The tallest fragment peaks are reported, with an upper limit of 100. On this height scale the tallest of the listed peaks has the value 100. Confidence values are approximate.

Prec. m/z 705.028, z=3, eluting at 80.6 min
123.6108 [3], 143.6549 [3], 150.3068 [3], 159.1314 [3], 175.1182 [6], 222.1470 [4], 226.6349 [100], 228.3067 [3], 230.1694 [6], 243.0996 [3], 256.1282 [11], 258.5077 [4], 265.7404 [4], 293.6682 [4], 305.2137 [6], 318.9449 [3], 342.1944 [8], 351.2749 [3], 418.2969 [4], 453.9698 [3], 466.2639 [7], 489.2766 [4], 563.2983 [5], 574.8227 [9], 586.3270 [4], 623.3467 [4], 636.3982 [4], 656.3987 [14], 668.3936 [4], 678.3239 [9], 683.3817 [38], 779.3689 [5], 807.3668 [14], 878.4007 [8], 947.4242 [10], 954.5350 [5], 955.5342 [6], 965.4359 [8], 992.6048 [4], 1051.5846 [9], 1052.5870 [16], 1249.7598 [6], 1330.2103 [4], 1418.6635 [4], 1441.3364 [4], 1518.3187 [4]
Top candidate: (tmtpro)-EEDEASPPSALPPGLGSR
How sure: 0.99
Also possible: -
Mods: a TMTpro tag on the N-terminus | Formula: C84[13C]7H146N22[15N]2O33 | Bonds covered: 11 of 17 | Protein match: MyBP-C slow (Mybpc1, G0YZM8) | Taxon: Mus musculus | Order not shown by the fragments: E1-E2, S9-L11, G14-S17
Fragment assignments: 175.1182: y1, 489.2766: y5, 586.3270: y6, 293.6682: y6^2+, 683.3817: y7, 342.1944: y7^2+, 954.5350: y10, 1051.5846: y11, 574.8227: y12^2+, 563.2983: b2, 678.3239: b3, 807.3668: b4, 878.4007: b5, 965.4359: b6, 947.4242: b6-H2O, 779.3689: a4, 256.1282: internal-ASP, 466.2639: internal-PPSAL, 305.2137: tag ion, 955.5342: y10 isotope

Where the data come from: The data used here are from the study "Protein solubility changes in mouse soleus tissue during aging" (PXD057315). Sample from Mus musculus. Sample details: run type: fraction series; material: soleus muscle; fraction: 30. Protease for the digest: trypsin. Instrument: Orbitrap Exploris 480, HCD.